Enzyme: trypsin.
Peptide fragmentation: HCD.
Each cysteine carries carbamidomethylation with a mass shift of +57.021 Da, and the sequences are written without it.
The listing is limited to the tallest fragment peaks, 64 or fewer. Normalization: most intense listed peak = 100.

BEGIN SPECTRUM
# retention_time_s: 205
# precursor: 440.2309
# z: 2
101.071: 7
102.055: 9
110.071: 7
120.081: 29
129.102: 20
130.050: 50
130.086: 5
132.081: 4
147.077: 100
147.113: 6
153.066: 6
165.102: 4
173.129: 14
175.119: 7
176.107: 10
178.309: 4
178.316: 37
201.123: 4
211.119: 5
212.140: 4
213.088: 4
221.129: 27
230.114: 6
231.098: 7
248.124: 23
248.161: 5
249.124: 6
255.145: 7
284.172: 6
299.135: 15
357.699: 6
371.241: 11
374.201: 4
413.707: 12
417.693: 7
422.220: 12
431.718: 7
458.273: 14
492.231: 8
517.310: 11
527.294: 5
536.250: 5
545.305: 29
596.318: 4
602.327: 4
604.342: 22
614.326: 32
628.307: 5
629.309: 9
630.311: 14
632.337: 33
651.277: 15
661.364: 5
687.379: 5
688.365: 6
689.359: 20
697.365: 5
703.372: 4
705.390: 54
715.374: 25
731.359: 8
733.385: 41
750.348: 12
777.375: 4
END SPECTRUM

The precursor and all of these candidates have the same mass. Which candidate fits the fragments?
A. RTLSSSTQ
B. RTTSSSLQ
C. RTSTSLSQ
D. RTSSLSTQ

The answer is RTLSSSTQ, option A.

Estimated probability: 0.99
Assignments: y1 at 147.077 | y2 at 248.124 | b3 at 371.241 | b4 at 458.273 | b5 at 545.305 | b6 at 632.337 | b7 at 733.385 | y1-NH3 at 130.050 | y2-H2O at 230.114 | y2-NH3 at 231.098 | b4-NH3 2+ at 221.129 | b5-H2O at 527.294 | b6-H2O at 614.326 | b7-H2O at 715.374 | a5 at 517.310 | a6 at 604.342 | a7 at 705.390 | p-NH3 2+ at 431.718 | internal LS-CO at 173.129 | internal LS at 201.123 | immonium Q at 101.071